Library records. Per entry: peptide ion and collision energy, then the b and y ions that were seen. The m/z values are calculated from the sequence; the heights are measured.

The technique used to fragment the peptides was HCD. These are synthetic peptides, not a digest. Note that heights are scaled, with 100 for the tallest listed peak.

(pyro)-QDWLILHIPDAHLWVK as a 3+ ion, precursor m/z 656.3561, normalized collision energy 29
147.113 15 y1+
227.066 3 b2+
246.181 6 y2+
341.705 11 y5++
377.224 44 y6++
413.146 62 b3+
432.261 8 y3+
483.264 24 y8++
526.230 49 b4+
539.806 10 y9++
545.345 12 y4+
608.335 35 y10++
639.314 15 b5+
664.877 55 y11++
682.404 6 y5+
711.862 9 b12++
721.419 61 y12++
752.398 3 b6+
753.441 9 y6+
768.404 12 b13++
777.961 30 y13++
861.444 7 b14++
868.468 7 y7+
871.001 4 y14++
889.457 13 b7+
910.978 4 b15++
965.520 100 y8+
1002.541 13 b8+
1078.604 19 y9+
1214.620 11 b10+
1215.663 9 y10+
1285.658 4 b11+

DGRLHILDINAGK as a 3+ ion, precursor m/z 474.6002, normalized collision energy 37
147.113 12 y1+
204.134 19 y2+
275.171 20 y3+
290.154 33 b5++
329.157 12 b3+
346.696 12 b6++
389.214 17 y4+
403.238 9 b7++
442.241 8 b4+
460.751 48 b8++
502.298 13 y5+
517.293 3 b9++
574.315 4 b10++
579.300 100 b5+
617.325 20 y6+
692.384 11 b6+
730.409 18 y7+
805.468 4 b7+
843.493 2 y8+
920.495 13 b8+
1033.579 2 b9+

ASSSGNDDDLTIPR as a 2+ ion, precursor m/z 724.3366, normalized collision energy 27
159.076 8 b2+
175.119 4 y1+
272.172 100 y2+
333.140 2 b4+
385.256 21 y3+
390.162 2 b5+
486.303 21 y4+
504.205 2 b6+
529.759 2 y9++
558.270 2 y10++
599.388 11 y5+
601.786 5 y11++
619.232 2 b7+
645.302 10 y12++
688.818 4 y13++
714.414 12 y6+
734.259 2 b8+
829.441 16 y7+
849.286 2 b9+
944.468 19 y8+
962.370 2 b10+
1058.511 16 y9+
1063.417 2 b11+
1115.533 30 y10+
1176.501 2 b12+
1202.565 15 y11+
1289.597 8 y12+

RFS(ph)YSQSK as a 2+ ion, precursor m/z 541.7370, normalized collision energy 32
147.113 85 y1+
234.145 100 y2+
304.177 37 b2+
362.203 7 y3+
449.235 14 y4+
612.299 22 y5+
634.238 7 b4+
721.271 6 b5+
779.297 4 y6+
849.329 15 b6+
936.361 7 b7+

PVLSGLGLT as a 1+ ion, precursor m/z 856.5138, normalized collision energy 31
197.128 100 b2+
310.213 57 b3+
397.245 44 b4+
454.266 89 b5+
567.350 41 b6+
624.372 72 b7+
737.456 35 b8+

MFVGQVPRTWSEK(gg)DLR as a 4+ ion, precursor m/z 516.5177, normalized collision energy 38
175.119 16 y1+
279.116 18 b2+
288.203 91 y2+
378.185 2 b3+
403.230 9 y3+
645.368 9 y4+
652.839 2 y9++
701.365 58 y10++
750.900 24 y11++
774.410 4 y5+
814.929 23 y12++
843.440 100 y13++
861.442 7 y6+
892.974 11 y14++
1047.522 2 y7+
1148.569 4 y8+

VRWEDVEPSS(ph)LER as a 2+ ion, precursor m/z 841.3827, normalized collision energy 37
175.119 68 y1+
256.177 22 b2+
304.162 10 y2+
417.246 10 y3+
571.299 14 b4+
686.326 100 b5+
785.394 19 b6+
914.437 89 b7+

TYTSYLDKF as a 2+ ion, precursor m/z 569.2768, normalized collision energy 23
166.086 11 y1+
265.118 47 b2+
294.181 5 y2+
366.166 9 b3+
409.208 5 y3+
437.221 3 y7++
453.198 1 b4+
518.753 3 y8++
522.292 8 y4+
616.261 2 b5+
685.356 8 y5+
729.345 2 b6+
772.388 22 y6+
844.372 3 b7+
873.435 100 y7+
972.467 6 b8+
1036.499 3 y8+